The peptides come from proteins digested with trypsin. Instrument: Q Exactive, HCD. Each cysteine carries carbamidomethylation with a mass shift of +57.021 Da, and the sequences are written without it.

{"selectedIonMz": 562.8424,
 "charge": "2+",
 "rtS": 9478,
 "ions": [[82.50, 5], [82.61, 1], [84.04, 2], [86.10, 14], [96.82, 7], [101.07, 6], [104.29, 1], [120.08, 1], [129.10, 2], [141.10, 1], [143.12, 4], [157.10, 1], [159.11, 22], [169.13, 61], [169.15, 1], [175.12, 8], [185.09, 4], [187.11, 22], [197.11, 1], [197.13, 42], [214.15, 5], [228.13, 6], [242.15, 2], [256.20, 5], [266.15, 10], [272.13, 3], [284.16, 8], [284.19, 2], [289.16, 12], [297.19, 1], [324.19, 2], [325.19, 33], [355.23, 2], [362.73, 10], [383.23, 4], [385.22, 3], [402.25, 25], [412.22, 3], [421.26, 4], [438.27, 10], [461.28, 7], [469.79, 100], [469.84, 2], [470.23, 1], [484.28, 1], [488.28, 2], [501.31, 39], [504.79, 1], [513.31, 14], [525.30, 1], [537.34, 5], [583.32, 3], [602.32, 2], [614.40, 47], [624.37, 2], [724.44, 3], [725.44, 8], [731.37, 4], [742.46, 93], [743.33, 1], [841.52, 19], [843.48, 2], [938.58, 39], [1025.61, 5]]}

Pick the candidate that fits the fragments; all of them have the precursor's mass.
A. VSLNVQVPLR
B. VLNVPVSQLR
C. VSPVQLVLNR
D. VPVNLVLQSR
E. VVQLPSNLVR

Choose C, VSPVQLVLNR. Looking at matched b and y ions, we get 6 for A, 3 for B, 16 for C, 4 for D and 6 for E.

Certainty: 99%
Assignments: 469.79 -> y(8)++ | 742.46 -> y(6)+ | 169.13 -> int PV-CO | 614.40 -> y(5)+ | 197.13 -> int PV | 501.31 -> y(4)+ | 938.58 -> y(8)+ | 325.19 -> int PVQ | 402.25 -> y(3)+ | 159.11 -> a(2)+ | 187.11 -> b(2)+ | 841.52 -> y(7)+ | 513.31 -> y(9)++ | 86.10 -> immonium L/I | 289.16 -> y(2)+ | 438.27 -> int PVQL | 266.15 -> b(3)-H2O+ | 175.12 -> y(1)+ | 284.16 -> b(3)+ | 725.44 -> y(6)-NH3+ | 461.28 -> y(8)-NH3++ | 101.07 -> immonium Q | 228.13 -> int VQ | 1025.61 -> y(9)+ | 214.15 -> int QL-CO | 537.34 -> int PVQLV | 185.09 -> int SP | 421.26 -> y(7)++ | 383.23 -> b(4)+ | 385.22 -> y(3)-NH3+ | 272.13 -> y(2)-NH3+ | 412.22 -> int SPVQ | 84.04 -> immonium Q-NH3 | 242.15 -> int QL | 624.37 -> b(6)+ | 355.23 -> a(4)+ | 157.10 -> int SP-CO | 504.79 -> y(9)-NH3++